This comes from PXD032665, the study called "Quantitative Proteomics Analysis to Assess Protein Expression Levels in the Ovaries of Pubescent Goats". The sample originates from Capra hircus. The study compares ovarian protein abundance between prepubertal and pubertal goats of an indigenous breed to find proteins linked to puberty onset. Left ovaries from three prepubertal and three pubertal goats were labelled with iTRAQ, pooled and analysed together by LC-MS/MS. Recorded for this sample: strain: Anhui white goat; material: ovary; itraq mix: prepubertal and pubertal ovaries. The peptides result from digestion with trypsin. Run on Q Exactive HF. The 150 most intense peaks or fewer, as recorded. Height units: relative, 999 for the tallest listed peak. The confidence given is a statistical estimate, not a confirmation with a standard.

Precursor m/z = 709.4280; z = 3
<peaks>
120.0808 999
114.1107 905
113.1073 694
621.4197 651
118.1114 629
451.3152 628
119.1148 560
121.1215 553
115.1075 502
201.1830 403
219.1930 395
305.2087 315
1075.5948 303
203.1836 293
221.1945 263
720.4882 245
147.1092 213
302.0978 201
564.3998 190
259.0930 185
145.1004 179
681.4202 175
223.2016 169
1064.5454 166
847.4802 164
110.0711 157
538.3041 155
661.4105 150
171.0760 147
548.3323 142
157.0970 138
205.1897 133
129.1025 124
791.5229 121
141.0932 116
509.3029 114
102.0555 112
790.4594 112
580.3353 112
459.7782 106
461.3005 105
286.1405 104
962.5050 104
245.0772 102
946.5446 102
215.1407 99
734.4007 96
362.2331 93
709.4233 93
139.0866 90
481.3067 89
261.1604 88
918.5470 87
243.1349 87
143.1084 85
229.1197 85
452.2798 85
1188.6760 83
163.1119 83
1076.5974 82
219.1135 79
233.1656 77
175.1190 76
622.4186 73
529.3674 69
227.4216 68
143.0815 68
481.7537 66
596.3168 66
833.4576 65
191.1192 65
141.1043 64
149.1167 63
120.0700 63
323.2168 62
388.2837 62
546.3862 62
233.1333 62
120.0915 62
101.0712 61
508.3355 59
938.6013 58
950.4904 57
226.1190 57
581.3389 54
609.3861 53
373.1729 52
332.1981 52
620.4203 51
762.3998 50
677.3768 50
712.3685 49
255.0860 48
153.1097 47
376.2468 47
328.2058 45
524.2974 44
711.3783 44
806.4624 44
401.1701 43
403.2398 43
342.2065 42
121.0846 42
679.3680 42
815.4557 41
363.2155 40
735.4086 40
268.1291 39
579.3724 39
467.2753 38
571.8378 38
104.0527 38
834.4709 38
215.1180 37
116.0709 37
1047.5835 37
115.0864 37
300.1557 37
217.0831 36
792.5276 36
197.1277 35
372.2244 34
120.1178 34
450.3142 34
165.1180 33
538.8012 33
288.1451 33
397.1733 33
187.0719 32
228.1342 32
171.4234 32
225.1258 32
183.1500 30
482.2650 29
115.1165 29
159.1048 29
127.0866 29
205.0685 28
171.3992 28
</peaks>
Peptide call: LK(itraq8)DEGVELFAVGIK(itraq8)
Posterior probability: 0.99
Could also be: n/a
PTMs: an iTRAQ 8-plex tag on K2 and an iTRAQ 8-plex tag on K14 | Precursor mass error: +0.6 ppm | Explained intensity: 48% | Cleavages seen: 12 of 13 | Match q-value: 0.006 | Stretches of unproven order: L1-K2
Ion assignments:
| m/z | ion |
|---|---|
| 102.0555 | immonium E |
| 113.1073 | reporter ion |
| 114.1107 | reporter ion |
| 115.1075 | reporter ion |
| 115.1165 | reporter ion |
| 118.1114 | reporter ion |
| 119.1148 | reporter ion |
| 120.1178 | reporter ion |
| 121.1215 | reporter ion |
| 228.1342 | AVG internal |
| 268.1291 | EGV-18 internal |
| 286.1405 | EGV internal |
| 302.0978 | DEG internal |
| 305.2087 | whole tag |
| 332.1981 | LFA internal |
| 451.3152 | y1 |
| 529.3674 | b2-17 |
| 538.3041 | b7(2+) |
| 538.8012 | b7(2+)+i |
| 546.3862 | b2 |
| 564.3998 | y2 |
| 621.4197 | y3 |
| 622.4186 | y3+i |
| 661.4105 | b3 |
| 677.3768 | K(itraq8)DE internal |
| 709.4233 | precursor(3+) |
| 720.4882 | y4 |
| 790.4594 | b4 |
| 791.5229 | y5 |
| 792.5276 | y5+i |
| 847.4802 | b5 |
| 918.5470 | a6 |
| 938.6013 | y6 |
| 946.5446 | b6 |
| 1075.5948 | b7 |
| 1076.5974 | b7+i |
| 1188.6760 | b8 |